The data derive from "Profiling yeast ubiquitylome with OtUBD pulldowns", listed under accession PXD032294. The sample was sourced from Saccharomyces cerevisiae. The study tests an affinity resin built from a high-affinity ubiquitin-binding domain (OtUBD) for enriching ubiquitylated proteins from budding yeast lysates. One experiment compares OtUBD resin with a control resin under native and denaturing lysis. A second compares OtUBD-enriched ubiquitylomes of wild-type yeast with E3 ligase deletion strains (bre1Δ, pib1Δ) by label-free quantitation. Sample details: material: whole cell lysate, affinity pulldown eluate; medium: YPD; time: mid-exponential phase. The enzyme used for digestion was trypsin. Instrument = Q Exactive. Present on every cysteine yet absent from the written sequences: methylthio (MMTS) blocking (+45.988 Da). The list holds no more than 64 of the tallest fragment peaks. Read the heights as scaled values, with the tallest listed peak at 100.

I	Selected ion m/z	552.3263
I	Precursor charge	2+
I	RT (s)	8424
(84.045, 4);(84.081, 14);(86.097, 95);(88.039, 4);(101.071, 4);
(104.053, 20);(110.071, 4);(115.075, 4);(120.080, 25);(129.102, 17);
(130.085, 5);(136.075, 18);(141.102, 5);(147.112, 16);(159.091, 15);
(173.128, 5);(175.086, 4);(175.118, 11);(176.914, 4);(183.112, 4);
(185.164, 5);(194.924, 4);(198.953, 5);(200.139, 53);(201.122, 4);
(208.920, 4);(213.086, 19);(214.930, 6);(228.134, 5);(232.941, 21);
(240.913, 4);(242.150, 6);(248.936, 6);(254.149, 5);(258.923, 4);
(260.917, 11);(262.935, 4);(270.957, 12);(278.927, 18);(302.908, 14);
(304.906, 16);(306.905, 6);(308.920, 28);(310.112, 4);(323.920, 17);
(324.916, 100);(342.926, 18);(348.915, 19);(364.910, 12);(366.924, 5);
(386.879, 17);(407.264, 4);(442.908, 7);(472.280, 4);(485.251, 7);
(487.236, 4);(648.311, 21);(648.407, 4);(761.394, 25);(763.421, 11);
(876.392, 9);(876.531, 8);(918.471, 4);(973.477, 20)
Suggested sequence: NIIDIQFLK
Confidence: very high, 98%
Elemental formula: C52H86N12O14
Theoretical neutral mass: 1102.6386 Da
Intensity explained: 29%
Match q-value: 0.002
Source protein: Protein CFT1 (CFT1, Q06632)
Residues: 212-220
Protein's organism: Saccharomyces cerevisiae
Observed mass: 1102.638 Da
Order taken from the database: N1-I2, I3-D4, I5-Q6, F7-L8
Fragment assignments:
- 86.097: L/I immonium
- 200.139: a2
- 120.080: F immonium
- 129.102: y1-18
- 147.112: y1
- 84.081: K-17 immonium
- 228.134: b2
- 130.085: y1-17
- 84.045: Q-17 immonium
- 407.264: y3
- 88.039: D immonium
- 648.407: y5
- 101.071: Q immonium